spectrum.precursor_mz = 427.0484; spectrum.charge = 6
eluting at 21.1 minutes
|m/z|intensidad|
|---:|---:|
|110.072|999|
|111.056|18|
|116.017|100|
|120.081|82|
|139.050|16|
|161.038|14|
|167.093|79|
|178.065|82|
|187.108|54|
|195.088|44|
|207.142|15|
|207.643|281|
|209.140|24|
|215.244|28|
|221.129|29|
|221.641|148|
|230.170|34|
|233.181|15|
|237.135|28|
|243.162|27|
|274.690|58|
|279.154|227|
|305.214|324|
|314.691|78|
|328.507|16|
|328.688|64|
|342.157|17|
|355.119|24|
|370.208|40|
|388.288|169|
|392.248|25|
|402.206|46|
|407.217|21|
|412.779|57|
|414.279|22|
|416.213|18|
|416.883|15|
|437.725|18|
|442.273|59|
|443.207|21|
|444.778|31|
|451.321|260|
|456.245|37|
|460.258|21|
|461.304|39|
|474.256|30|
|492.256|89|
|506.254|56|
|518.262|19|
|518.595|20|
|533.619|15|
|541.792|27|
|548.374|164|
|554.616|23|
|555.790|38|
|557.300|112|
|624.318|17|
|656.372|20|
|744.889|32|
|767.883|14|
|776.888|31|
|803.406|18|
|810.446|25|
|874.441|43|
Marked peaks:
mz,ion
110.072,H immonium
305.214,intact tag
451.321,y1+
279.154,b2++
548.374,y2+
221.641,b1++
557.300,b2+
120.081,F immonium
167.093,int. GH-CO
328.688,b3++
442.273,b1+
274.690,y2++
506.254,b6++
402.206,b4++
195.088,int. GH
874.441,b5+
555.790,b7++
776.888,b11++
237.135,int. HV
810.446,b5-CH4SO+
209.140,int. HV-CO
355.119,int. GHC[Carbamidomethyl]
414.279,a1+
443.207,int. HTFG
656.372,b3+
518.595,b11+++ M+1
518.262,b11+++
437.725,b5++
803.406,b4+
342.157,int. FGH
624.318,b8++
767.883,b11-H2O++
Likeliest peptide: [TMTpro]-HDVM[Oxidation]AHVHTFGHC[Carbamidomethyl]C[Carbamidomethyl]PK[TMTpro] (99%)
Mods: a TMTpro tag on the N-terminus, oxidation on M4, carbamidomethylation on C13, carbamidomethylation on C14 and a TMTpro tag on K16; Formula: C98[13C]14H171N29[15N]4O29S3; Calculated mass: 2556.2434 Da; Error: +1.3 ppm; Explained intensity: 68%; Bonds covered: 11 of 15; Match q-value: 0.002; Protein: Adenylosuccinate lyase (ADSL, P30566); Residues: 86-101; Neutral mass: 2556.247 Da; Order not fixed by the main ion series: T9-G11, H12-C14

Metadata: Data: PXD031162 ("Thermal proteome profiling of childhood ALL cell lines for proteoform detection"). This one is from Homo sapiens. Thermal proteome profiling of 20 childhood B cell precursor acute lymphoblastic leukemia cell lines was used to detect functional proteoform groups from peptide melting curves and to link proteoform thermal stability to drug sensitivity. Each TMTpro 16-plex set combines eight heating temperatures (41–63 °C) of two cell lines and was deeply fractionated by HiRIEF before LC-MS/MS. Protease: trypsin. Instrument: Q Exactive HF (fragmentation by HCD).